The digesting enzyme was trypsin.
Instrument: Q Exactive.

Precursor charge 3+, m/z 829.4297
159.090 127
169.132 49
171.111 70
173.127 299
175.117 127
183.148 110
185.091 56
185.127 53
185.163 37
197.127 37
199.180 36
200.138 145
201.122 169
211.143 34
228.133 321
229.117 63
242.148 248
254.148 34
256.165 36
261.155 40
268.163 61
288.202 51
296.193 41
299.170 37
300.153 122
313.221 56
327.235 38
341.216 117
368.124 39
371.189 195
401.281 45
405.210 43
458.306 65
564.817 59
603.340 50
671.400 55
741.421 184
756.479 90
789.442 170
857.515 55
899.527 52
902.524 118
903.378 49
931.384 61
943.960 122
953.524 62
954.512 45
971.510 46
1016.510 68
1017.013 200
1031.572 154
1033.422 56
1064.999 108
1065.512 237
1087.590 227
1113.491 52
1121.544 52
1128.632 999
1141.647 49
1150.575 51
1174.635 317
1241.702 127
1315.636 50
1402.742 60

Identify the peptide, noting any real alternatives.
TVWDSDAEEVILPSSTGQLGILR (confidence 0.99)

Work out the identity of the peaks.
immonium W (159.090), a(2)+ (173.127), y(1)+ (175.117), b(2)+ (201.122), y(2)+ (288.202), int GQL (299.170), y(3)+ (401.281), y(4)+ (458.306), y(11)++ (564.817), y(7)+ (756.479), y(8)+ (857.515), y(10)+ (1031.572), y(11)+ (1128.632), y(12)+ (1241.702)

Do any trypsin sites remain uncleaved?
None.

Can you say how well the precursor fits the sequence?
With a calculated m/z of 829.4306, the error comes to -1.1 ppm.

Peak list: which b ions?
b2.